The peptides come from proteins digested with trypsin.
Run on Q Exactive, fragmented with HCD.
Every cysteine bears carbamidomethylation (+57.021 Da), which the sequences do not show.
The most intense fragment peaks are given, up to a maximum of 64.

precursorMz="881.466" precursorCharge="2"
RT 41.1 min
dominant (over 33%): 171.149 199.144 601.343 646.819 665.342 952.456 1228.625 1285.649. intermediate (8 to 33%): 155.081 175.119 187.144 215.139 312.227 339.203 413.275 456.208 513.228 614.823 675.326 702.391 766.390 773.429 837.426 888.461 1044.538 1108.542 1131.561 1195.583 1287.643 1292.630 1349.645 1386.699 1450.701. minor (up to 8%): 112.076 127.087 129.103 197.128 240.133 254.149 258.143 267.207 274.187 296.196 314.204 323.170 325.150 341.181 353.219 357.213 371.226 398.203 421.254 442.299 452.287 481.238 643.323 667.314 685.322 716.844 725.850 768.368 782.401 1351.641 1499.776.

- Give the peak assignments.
  175.119 -> y1 +R; 274.187 -> y2 +V; 421.254 -> y3 +F; 665.342 -> y5 +PM(ox); 766.390 -> y6 +T; 837.426 -> y7 +A; 952.456 -> y8 +D; 1108.542 -> y9 +K(fo); 1195.583 -> y10 +S; 1292.630 -> y11 +P; 646.819 -> y11^2; 1349.645 -> y12 +G; 675.326 -> y12^2; 1450.701 -> y13 +T; 725.850 -> y13^2; 782.401 -> y14^2 +L; 199.144 -> b2 +VV; 312.227 -> b3 +L; 413.275 -> b4 +T; 601.343 -> y5-CH4SO; 702.391 -> y6-CH4SO; 773.429 -> y7-CH4SO; 1044.538 -> y9-CH4SO; 1228.625 -> y11-CH4SO; 1285.649 -> y12-CH4SO; 1386.699 -> y13-CH4SO; 716.844 -> y13-H2O^2; 1499.776 -> y14-CH4SO; 452.287 -> b5-H2O; 171.149 -> a2; 127.087 -> int(GP-CO); 155.081 -> int(GP); 187.144 -> int(LT-CO); 197.128 -> int(LT-H2O); 215.139 -> int(LT); 296.196 -> int(VLT-H2O); 314.204 -> int(VLT); 323.170 -> int(PSK(fo)-H2O); 341.181 -> int(PSK(fo)); 371.226 -> int(VLTG); 398.203 -> int(GPSK(fo)); 456.208 -> int(PSK(fo)D)

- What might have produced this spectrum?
  1) VVLTGPSK(fo)DATPM(ox)FVR, 85%
2) none of these, 15%

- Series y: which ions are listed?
  y1, y2, y3, y5, y6, y7, y8, y9, y10, y11, y12, y13 and y14.

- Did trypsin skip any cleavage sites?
  None present.

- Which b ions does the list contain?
  b2, b3 and b4.

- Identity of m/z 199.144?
  It is b2 at m/z 199.144: the first 2 residues (VV), charge 1+.